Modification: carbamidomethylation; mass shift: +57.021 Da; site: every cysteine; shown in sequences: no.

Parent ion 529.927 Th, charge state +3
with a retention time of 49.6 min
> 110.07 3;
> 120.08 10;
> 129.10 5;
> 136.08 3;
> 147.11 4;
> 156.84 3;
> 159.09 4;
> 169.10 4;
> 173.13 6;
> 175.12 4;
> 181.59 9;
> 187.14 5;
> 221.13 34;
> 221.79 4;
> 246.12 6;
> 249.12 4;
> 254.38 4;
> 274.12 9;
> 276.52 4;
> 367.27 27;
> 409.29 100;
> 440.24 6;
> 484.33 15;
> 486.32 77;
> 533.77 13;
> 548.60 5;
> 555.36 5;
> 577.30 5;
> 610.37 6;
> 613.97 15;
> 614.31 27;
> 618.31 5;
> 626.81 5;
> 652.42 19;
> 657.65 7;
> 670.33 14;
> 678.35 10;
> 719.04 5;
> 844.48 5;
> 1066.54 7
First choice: TFSWSSTLTHHQR
Estimated probability: 99%
Lower-ranked matches: nothing close
Monoisotopic mass: 1586.7590 Da | Backbone bonds with an ion: 7 of 12
Peak labels:
110.07 immonium H
120.08 immonium F
159.09 immonium W
175.12 y1
221.13 a2
249.12 b2
440.24 y3
533.77 y9^2
577.30 y4
618.31 y10-NH3^2
626.81 y10^2
670.33 y11^2
678.35 y5
1066.54 y9

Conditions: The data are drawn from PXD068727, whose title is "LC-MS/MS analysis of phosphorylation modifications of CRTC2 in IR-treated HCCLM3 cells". Taxon: Homo sapiens. The sample: strain: HCCLM3; material: cells; treatment: ionizing irradiation; extract: CRTC2 pull-down, tryptic digest. Enzymatic digestion was performed using trypsin. MS instrument: Orbitrap Eclipse | fragmentation: HCD.